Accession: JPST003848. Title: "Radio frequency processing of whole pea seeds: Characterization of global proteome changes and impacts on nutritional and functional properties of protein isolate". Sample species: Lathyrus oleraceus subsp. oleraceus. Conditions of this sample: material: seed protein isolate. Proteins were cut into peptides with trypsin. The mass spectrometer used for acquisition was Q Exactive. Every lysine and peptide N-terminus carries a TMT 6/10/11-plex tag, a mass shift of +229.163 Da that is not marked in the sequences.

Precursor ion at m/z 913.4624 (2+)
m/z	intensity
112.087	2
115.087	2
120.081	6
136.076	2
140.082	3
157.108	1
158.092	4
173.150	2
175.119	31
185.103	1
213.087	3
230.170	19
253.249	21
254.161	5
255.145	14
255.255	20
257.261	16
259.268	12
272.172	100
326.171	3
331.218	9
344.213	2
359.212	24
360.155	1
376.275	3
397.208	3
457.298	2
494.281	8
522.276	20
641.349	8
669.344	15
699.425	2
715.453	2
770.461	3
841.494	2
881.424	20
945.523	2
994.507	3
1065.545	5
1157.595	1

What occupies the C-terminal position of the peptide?
The residue is arginine (R).

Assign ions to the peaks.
{"y1": 175.119, "y2": 272.172, "y9": 945.523, "y11": 1157.595, "b1": 359.212, "b2": 522.276, "b3": 669.344, "b5": 881.424, "b6": 994.507, "b7": 1065.545, "y1-H2O": 157.108, "y1-NH3": 158.092, "y2-H2O": 254.161, "y2-NH3": 255.145, "a1": 331.218, "a2": 494.281, "a3": 641.349, "internal-PD": 213.087, "internal-PDI": 326.171, "internal-FPD": 360.155, "internal-PDIA": 397.208, "imm. R-NH3": 112.087, "imm. F": 120.081, "imm. Y": 136.076, "whole tag": 230.170}

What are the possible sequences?
EYFPDIAVGFADPR - 0.90

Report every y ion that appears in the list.
y1, y2, y9 and y11.

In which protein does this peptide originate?
Spermidine synthase 1 (SPDSYN1, Q9ZTR1, Pisum sativum), residues 161 to 174.

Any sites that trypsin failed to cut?
No missed sites.

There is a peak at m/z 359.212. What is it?
The ion at m/z 359.212 is b1, corresponding to the first residue (E), charge 1+.